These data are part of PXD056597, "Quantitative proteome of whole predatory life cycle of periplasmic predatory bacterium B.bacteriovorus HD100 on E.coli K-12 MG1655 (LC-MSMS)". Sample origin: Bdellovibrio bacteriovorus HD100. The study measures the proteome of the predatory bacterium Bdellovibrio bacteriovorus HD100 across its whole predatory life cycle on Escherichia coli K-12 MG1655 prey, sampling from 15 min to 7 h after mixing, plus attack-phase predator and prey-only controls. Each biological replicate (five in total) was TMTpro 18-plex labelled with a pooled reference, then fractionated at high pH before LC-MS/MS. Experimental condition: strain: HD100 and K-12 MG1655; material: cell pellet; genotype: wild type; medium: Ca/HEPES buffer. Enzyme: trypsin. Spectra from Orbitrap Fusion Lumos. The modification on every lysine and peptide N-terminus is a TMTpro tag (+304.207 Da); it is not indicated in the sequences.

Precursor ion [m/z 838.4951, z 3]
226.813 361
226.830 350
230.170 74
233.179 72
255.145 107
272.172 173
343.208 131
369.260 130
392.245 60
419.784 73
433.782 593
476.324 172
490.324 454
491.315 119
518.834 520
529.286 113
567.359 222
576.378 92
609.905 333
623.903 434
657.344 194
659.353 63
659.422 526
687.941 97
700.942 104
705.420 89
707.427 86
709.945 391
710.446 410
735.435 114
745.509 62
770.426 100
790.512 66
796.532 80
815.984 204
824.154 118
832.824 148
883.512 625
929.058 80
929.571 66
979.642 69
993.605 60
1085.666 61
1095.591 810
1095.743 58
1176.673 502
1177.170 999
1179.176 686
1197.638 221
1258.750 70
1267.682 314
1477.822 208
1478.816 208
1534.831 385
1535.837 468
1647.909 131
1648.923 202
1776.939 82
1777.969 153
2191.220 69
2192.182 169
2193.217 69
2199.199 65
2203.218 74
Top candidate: KEIGPIATPDLIQWAPR, 0.99
Backbone bonds with an ion: 14 of 16; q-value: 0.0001; Protein: Acetyl-coenzyme A synthetase (acsA, Q6MNF1); Organism: Bdellovibrio bacteriovorus; Neutral mass: 2512.463 Da; Order not shown by the fragments: P9-D10, P16-R17
Fragment assignments: 255.15: y2-NH3; 272.17: y2; 343.21: y3; 369.26: b1^2+; 433.78: b2^2+; 490.32: b3^2+; 518.83: b4^2+; 529.29: y4; 567.36: b5^2+; 623.90: b6^2+; 657.34: y5; 659.42: b7^2+; 700.94: b8-H2O^2+; 709.95: b8^2+; 710.45: b8^2+ iso1; 770.43: y6; 815.98: b10^2+; 832.82: precursor-NH3^3+; 883.51: y7; 979.64: b3; 1095.59: y9; 1267.68: y11; 1477.82: y13; 1478.82: y13 iso1; 1534.83: y14; 1535.84: y14 iso1; 1647.91: y15; 1648.92: y15 iso1